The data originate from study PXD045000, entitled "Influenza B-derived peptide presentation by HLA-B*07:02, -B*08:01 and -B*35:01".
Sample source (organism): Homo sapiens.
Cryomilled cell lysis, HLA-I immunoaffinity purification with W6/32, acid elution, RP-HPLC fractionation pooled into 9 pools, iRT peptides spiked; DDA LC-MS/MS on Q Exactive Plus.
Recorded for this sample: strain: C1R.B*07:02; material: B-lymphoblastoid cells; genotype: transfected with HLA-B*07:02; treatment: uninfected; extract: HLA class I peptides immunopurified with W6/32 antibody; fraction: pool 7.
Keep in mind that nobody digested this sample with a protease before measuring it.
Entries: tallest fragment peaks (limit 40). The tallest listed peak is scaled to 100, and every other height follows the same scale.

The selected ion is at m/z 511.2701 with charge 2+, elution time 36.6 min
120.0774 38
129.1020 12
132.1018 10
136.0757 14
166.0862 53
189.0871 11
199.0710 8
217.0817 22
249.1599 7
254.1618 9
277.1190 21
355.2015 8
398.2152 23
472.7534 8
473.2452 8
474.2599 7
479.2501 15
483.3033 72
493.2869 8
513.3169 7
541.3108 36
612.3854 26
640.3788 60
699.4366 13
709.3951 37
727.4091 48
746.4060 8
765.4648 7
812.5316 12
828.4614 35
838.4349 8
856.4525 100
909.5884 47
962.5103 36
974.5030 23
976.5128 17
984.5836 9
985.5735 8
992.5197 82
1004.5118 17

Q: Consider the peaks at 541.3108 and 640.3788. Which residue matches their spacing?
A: That is a gap of 99.0680, so it matches valine (V) (residue mass 99.0684).

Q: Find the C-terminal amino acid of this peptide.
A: F, phenylalanine.

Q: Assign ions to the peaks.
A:
| m/z | ion |
|---|---|
| 166.0862 | y1 +F |
| 254.1618 | b2 +RP |
| 541.3108 | b5 +TSV |
| 640.3788 | b6 +V |
| 727.4091 | b7 +S |
| 856.4525 | b8 +E |
| 277.1190 | y2-H2O |
| 709.3951 | b7-H2O |
| 355.2015 | b7-H2O^2 |
| 838.4349 | b8-H2O |
| 513.3169 | a5 |
| 612.3854 | a6 |
| 828.4614 | a8 |

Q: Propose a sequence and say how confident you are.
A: RPTSVVSEF
ID confidence: very high

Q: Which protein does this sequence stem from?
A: BCL-6 corepressor-like protein 1 (BCORL1, Q5H9F3), residues 861 to 869.

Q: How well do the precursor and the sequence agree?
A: The theoretical m/z is 511.2693, which gives an error of +1.6 ppm.

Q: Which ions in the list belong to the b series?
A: b2, b5, b6, b7 and b8.